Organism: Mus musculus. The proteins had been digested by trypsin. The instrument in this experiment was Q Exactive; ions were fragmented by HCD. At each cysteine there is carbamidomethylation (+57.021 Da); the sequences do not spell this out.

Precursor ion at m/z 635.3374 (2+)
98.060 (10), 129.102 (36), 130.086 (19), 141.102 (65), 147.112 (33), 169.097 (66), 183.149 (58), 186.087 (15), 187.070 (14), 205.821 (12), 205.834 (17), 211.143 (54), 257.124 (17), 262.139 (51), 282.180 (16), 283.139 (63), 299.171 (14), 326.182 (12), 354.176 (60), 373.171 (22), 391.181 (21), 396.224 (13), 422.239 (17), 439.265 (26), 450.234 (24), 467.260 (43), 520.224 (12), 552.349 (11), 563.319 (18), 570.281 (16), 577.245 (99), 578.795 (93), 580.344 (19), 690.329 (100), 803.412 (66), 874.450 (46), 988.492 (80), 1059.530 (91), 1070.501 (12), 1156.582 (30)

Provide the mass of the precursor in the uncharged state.
Result 1268.660 Da; calc: (m/z − 1.00728) × 2.

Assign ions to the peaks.
129.102 [y1-H2O] | 130.086 [y1-NH3] | 141.102 [internal PA-CO] | 147.112 [y1] | 169.097 [internal PA] | 183.149 [a2] | 186.087 [internal AN] | 187.070 [internal GE] | 211.143 [b2] | 257.124 [internal ANA] | 262.139 [y2] | 282.180 [b3] | 283.139 [internal PAN] | 299.171 [internal NAL] | 354.176 [internal PANA] | 373.171 [y3-H2O] | 391.181 [y3] | 396.224 [b4] | 439.265 [a5] | 450.234 [b5-NH3] | 467.260 [b5] | 520.224 [y4] | 552.349 [a6] | 563.319 [b6-NH3] | 570.281 [y11-NH3^2+] | 577.245 [y5] | 578.795 [y11^2+] | 580.344 [b6] | 690.329 [y6] | 803.412 [y7] | 874.450 [y8] | 988.492 [y9] | 1059.530 [y10] | 1156.582 [y11]

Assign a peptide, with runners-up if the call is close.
{"LPANALLGEEN(deam)K": "99%"}

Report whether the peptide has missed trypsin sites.
No missed sites.

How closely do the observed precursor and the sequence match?
Compared with the calculated m/z (635.3379), the error amounts to -0.8 ppm.